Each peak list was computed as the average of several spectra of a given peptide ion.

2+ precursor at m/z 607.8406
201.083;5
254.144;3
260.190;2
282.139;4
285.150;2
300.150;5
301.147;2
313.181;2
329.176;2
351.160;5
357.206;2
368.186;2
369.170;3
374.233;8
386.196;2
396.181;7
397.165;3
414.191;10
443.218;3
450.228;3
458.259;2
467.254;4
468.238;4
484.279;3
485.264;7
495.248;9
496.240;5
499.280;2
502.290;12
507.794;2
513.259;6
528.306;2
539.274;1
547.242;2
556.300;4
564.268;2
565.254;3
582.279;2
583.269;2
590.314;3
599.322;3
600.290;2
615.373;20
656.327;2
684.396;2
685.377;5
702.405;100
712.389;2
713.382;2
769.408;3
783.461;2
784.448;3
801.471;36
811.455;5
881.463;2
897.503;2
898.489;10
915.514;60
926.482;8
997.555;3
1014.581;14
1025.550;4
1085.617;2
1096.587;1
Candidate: EAVNVSLQNLK
Assignment confidence: 99%
PTMs: none
Chemical formula: C52H91N15O18
Calculated monoisotopic mass: 1213.6667 Da
Intensity explained: 84%
Annotation:
201.083;5 b2
254.144;3 unknown
260.190;2 y2
282.139;4 b3-H2O
285.150;2 int AVN
300.150;5 b3
301.147;2 int NVS
313.181;2 int VNV
329.176;2 int SLQ
351.160;5 unknown
357.206;2 y3-NH3
368.186;2 unknown
369.170;3 unknown
374.233;8 y3
386.196;2 a4
396.181;7 b4-H2O
397.165;3 b4-NH3
414.191;10 b4
443.218;3 int SLQN
450.228;3 unknown
458.259;2 y8^2
467.254;4 unknown
468.238;4 unknown
484.279;3 y4-H2O
485.264;7 y4-NH3
495.248;9 b5-H2O
496.240;5 b5-NH3
499.280;2 y9-NH3^2
502.290;12 y4
507.794;2 y9^2
513.259;6 b5
528.306;2 unknown
539.274;1 unknown
547.242;2 unknown
556.300;4 unknown
564.268;2 unknown
565.254;3 unknown
582.279;2 b6-H2O
583.269;2 b6-NH3
590.314;3 unknown
599.322;3 p-NH3^2
600.290;2 b6
615.373;20 y5
656.327;2 unknown
684.396;2 y6-H2O
685.377;5 y6-NH3
702.405;100 y6
712.389;2 unknown
713.382;2 b7
769.408;3 unknown
783.461;2 y7-H2O
784.448;3 y7-NH3
801.471;36 y7
811.455;5 unknown
881.463;2 unknown
897.503;2 y8-H2O
898.489;10 y8-NH3
915.514;60 y8
926.482;8 unknown
997.555;3 y9-NH3
1014.581;14 y9
1025.550;4 unknown
1085.617;2 y10
1096.587;1 unknown

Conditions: organism=Zea mays. For these spectra the fragmentation method was CID.